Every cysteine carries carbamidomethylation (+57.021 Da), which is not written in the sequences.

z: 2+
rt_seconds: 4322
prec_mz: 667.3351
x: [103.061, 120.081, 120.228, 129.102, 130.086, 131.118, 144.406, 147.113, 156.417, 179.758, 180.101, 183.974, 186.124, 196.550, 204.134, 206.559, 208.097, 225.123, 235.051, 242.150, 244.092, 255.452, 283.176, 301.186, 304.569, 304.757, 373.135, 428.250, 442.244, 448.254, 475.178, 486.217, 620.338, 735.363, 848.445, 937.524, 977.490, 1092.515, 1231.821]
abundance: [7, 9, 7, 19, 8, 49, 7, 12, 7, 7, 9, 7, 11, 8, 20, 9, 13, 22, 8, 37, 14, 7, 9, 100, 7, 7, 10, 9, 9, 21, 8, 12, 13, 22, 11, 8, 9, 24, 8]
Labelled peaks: {"147.113": "y1+", "204.134": "y2+", "301.186": "y3+", "448.254": "y4+", "620.338": "y6+", "735.363": "y7+", "848.445": "y8+", "977.490": "y9+", "1092.515": "y10+", "242.150": "b2+", "486.217": "b4+", "129.102": "y1-H2O+", "130.086": "y1-NH3+", "186.124": "y2-H2O+", "283.176": "y3-H2O+", "225.123": "b2-NH3+", "244.092": "QD internal", "373.135": "QDE internal", "120.081": "imm(F)"}
Suggested sequence: LQDEIDATFPGK [0.99]
Modifications: none; Bond coverage: 9 of 11; Observed mass: 1332.656 Da; Residues whose order the peaks leave open: L1-Q2, A7-T8

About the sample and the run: Taxonomy: Sparus aurata. Protein digestion was performed with trypsin. The mass spectrometer used for acquisition was Q Exactive.